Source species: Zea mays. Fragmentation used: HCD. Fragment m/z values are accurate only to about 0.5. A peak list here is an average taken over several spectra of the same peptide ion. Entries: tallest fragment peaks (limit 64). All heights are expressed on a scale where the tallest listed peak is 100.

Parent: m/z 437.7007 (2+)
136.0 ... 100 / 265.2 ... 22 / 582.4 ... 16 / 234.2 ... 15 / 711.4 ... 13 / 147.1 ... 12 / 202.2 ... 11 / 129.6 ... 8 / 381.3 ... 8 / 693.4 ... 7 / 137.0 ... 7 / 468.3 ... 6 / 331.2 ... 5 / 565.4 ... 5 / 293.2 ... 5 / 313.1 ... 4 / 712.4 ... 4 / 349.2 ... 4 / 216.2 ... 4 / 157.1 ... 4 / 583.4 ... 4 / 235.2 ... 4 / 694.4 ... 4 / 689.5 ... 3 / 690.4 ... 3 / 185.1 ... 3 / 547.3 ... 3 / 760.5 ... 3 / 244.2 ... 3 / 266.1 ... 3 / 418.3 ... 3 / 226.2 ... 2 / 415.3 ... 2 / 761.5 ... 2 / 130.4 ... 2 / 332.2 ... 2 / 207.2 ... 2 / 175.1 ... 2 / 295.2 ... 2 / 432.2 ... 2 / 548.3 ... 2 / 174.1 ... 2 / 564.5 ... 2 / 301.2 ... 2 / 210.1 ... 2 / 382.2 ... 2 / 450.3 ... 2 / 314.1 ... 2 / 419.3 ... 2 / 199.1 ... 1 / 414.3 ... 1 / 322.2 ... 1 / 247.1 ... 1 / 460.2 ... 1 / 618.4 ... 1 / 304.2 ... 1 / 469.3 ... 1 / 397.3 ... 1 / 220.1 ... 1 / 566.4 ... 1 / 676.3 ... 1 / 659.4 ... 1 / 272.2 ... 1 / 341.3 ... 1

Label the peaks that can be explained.
a2 = 265.2 | y5 = 582.4 | y2 = 234.2 | y6 = 711.4 | y1 = 147.1 | y3 = 381.3 | y6-18 = 693.4 | y4 = 468.3 | y5-17 = 565.4 | b2 = 293.2 | y6 isotope = 712.4 | y2-18 = 216.2 | y5 isotope = 583.4 | y3 isotope = 382.2 | y4 isotope = 469.3 | y5-17 isotope = 566.4

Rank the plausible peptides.
YENSFSK
Chance of being right: 99%
Alternatives: none close

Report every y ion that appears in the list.
y1, y2, y3, y4, y5 and y6.

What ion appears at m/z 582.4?
That peak, m/z 582.4, is y5: the last 5 residues (NSFSK), charge 1+.